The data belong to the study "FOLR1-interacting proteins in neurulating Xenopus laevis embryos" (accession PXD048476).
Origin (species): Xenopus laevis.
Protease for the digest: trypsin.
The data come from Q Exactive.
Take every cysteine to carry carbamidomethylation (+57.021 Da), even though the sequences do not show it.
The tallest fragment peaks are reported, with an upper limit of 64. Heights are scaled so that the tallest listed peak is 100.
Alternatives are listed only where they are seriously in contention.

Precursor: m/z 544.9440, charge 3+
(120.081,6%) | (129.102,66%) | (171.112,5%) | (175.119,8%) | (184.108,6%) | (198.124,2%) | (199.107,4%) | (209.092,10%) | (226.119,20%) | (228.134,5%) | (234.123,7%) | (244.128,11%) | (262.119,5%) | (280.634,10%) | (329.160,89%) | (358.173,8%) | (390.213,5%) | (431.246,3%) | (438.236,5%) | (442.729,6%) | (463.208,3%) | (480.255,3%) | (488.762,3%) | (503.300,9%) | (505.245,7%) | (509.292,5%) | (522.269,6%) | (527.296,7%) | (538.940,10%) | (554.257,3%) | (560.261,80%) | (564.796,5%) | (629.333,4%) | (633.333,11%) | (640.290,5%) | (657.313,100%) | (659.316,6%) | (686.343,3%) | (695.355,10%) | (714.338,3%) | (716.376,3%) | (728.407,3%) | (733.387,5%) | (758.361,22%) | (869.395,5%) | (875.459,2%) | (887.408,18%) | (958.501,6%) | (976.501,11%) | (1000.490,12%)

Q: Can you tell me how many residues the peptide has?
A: Residues: 13.

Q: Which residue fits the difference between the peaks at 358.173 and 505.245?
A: It works out to 147.072, which fits phenylalanine (F) (residue mass 147.068).

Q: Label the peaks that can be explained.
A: 175.119 is y1 +R; 463.208 is y3 +CQ; 560.261 is y4 +P; 280.634 is y4²⁺; 657.313 is y5 +P; 329.160 is y5²⁺; 758.361 is y6 +T; 887.408 is y7 +E; 1000.490 is y8 +I; 564.796 is y9²⁺ +K; 695.355 is y11²⁺ +NF; 244.128 is b2 +DK; 358.173 is b3 +N; 505.245 is b4 +F; 633.333 is b5 +K; 875.459 is b7 +IE; 438.236 is b7²⁺; 976.501 is b8 +T; 488.762 is b8²⁺; 640.290 is y5-NH3; 869.395 is y7-H2O; 629.333 is y10-H2O²⁺; 686.343 is y11-H2O²⁺; 226.119 is b2-H2O; 728.407 is b6-H2O; 958.501 is b8-H2O; 538.940 is p-H2O³⁺; 171.112 is int. TP-CO; 199.107 is int. TP; 234.123 is int. NF-CO; 262.119 is int. NF; 390.213 is int. KNF; 503.300 is int. NFKI; 120.081 is imm(F)

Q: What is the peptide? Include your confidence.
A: DKNFKIETPPCQR
P(correct): 99%